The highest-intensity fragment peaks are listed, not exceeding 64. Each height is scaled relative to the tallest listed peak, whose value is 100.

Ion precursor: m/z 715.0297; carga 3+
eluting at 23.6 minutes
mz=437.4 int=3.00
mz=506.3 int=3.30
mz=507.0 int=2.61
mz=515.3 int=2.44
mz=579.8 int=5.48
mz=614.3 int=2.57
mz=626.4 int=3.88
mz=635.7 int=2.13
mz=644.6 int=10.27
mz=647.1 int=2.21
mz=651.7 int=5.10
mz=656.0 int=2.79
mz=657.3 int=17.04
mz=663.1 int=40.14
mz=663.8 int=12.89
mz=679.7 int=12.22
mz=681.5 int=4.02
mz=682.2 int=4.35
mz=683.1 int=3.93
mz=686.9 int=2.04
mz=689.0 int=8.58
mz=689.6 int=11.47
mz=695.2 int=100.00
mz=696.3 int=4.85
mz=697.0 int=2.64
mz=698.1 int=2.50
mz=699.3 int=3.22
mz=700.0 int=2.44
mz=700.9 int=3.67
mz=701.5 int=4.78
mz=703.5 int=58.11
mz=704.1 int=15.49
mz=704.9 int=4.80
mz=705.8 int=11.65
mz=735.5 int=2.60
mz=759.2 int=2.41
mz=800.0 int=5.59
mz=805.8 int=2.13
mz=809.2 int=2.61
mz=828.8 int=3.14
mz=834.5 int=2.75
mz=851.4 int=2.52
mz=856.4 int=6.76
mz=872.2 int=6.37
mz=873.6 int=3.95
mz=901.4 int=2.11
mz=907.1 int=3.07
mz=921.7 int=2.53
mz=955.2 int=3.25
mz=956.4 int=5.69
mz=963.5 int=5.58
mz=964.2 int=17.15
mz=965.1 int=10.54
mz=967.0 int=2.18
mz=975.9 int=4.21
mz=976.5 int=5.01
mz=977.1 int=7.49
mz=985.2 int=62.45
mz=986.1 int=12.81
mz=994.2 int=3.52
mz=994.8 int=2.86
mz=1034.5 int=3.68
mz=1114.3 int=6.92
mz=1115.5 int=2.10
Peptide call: RQLEEAEEEAQRANASRR 99%
Mods: none | Elemental formula: C84H143N33O33 | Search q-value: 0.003 | Source protein: Myosin-9 (MYH9, P35579) | Location: 1877-1894 | Measured neutral mass: 2142.067 Da
Matched peaks: 515.3 is y9^2, 579.8 is y10^2, 644.6 is y11^2, 663.1 is y17^3, 856.4 is b7, 1114.3 is b9, 985.2 is b17^2 or b8, 1115.5 is b9 isotope

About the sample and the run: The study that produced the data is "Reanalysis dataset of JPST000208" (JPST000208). The origin of the sample is Homo sapiens. Recorded for this sample: material: cultured cells; health: colorectal cancer; mixed cell lines: SW480 (non-metastatic) and SW620 (metastatic). The protease used was trypsin. Mass spectrometer: LTQ Orbitrap Velos. Fragment tolerance: 0.5 m/z.